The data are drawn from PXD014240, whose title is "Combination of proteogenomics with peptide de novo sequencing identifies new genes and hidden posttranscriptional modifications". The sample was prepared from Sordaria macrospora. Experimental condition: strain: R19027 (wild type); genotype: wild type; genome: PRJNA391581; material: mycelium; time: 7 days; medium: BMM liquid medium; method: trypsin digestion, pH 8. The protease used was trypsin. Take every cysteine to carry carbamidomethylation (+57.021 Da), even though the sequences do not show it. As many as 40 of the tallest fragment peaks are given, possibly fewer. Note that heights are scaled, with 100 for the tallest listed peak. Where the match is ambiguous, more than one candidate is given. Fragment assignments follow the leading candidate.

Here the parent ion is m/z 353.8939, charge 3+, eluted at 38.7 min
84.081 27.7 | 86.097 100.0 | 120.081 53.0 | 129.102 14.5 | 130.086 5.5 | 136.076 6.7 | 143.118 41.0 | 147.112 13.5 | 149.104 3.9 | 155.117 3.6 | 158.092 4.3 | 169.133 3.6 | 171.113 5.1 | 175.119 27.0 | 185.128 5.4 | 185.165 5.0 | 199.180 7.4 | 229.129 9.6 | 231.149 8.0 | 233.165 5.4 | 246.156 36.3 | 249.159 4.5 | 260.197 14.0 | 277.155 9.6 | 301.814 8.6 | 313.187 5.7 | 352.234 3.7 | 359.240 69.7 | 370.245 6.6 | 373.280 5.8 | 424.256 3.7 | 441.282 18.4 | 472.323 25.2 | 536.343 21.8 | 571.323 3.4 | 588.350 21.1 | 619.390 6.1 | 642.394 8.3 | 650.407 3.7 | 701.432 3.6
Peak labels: y1 +R at 175.119, y2 +A at 246.156, y3 +I at 359.240, y4 +L at 472.323, y5 +F at 619.390, b3 +KQL at 370.245, b4 +A at 441.282, b5 +F at 588.350, b6 +L at 701.432, y1-NH3 at 158.092, y2-NH3 at 229.129, b2-H2O 2+ at 120.081, b3-H2O at 352.234, b4-NH3 at 424.256, b5-NH3 at 571.323, int LA at 185.128, int QLA at 313.187, immonium K-NH3 at 84.081, immonium L/I at 86.097
Possible identities:
1. KQLAFLIAR: 0.99
PTMs: none; Monoisotopic mass: 1058.6600 Da; Cleavages seen: 6 of 8; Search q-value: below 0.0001; Precursor neutral mass: 1058.660 Da